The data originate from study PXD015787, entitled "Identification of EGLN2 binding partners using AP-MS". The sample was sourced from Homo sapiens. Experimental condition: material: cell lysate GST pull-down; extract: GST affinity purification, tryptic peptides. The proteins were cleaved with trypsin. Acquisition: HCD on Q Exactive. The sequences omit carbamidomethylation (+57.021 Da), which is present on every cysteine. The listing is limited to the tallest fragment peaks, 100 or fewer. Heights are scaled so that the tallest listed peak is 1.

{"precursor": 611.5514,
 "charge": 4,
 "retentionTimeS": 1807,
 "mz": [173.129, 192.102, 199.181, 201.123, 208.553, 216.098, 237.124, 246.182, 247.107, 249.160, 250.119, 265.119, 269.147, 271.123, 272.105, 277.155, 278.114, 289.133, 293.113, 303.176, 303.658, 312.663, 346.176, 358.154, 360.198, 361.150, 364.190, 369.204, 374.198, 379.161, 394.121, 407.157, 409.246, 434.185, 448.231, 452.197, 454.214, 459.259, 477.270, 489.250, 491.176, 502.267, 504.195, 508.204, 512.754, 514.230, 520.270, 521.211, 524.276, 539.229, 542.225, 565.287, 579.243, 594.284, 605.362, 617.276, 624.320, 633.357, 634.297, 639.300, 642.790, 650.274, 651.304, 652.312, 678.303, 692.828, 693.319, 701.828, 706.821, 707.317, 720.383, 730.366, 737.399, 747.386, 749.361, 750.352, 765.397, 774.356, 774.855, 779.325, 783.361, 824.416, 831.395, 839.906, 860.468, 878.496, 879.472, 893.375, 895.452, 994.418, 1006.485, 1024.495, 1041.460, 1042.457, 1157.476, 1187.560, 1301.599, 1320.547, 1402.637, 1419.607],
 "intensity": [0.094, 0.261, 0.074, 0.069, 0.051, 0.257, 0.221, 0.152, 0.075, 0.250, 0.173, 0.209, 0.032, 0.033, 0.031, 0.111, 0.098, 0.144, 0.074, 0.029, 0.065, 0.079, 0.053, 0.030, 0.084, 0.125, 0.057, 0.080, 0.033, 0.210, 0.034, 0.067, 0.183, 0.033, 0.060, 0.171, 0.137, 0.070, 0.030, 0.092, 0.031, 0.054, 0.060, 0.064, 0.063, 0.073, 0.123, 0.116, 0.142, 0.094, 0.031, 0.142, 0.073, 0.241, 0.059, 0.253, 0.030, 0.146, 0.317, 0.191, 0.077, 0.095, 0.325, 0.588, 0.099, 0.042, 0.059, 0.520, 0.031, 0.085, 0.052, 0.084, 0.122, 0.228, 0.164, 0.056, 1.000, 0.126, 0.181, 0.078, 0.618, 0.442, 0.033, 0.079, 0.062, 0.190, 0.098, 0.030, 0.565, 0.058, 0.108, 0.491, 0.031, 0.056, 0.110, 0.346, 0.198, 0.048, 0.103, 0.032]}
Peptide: CKYISLIYTNYEAGKDDYVK (prob. 0.99)
Modifications: only the fixed ones
Molecular formula: C111H167N25O35S
Theoretical neutral mass: 2442.1777 Da
Precursor error: -0.5 ppm
Share of listed intensity explained: 74%
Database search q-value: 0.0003
Protein match: Glutathione S-transferase P (GSTP1, P09211)
Residues: 102-121
Protein's organism: Homo sapiens
Measured neutral mass: 2442.176 Da
Residues the ladder does not order: C1-K2, G14-K15, V19-K20
Ions assigned: 173.13 (int(IS-CO)), 201.12 (int(IS)), 216.10 (int(TN)), 237.12 (int(YT-CO)), 246.18 (y2), 247.11 (int(YT-H2O)), 249.16 (int(YI-CO)), 250.12 (int(NY-CO)), 265.12 (int(YT)), 271.12 (b2-H2O), 272.11 (b2-NH3), 277.16 (int(YI)), 278.11 (int(NY)), 289.13 (b2), 293.11 (int(YE)), 346.18 (int(YIS-H2O)), 361.15 (int(YTN-H2O)), 364.19 (int(YIS)), 374.20 (b6-H2O^2), 379.16 (int(YTN)), 407.16 (int(NYE)), 409.25 (y3), 434.19 (b3-H2O), 448.23 (y8^2), 452.20 (b3), 477.27 (int(YISL)), 508.20 (int(TNYE)), 512.75 (y9^2), 524.28 (y4), 542.23 (int(YTNY)), 565.29 (b4), 594.28 (y10^2), 624.32 (a5), 634.30 (b5-H2O), 639.30 (y5), 642.79 (y11-NH3^2), 651.30 (y11^2), 652.31 (b5), 692.83 (y12-H2O^2), 693.32 (y12-NH3^2), 701.83 (y12^2), 737.40 (a6), 747.39 (b6-H2O), 765.40 (b6), 774.36 (y13-H2O^2), 774.86 (y13-NH3^2), 783.36 (y13^2), 824.42 (y7), 831.40 (y14-NH3^2), 839.91 (y14^2), 860.47 (b7-H2O), 895.45 (y8), 1006.49 (y9-H2O), 1024.50 (y9), 1187.56 (y10), 1301.60 (y11)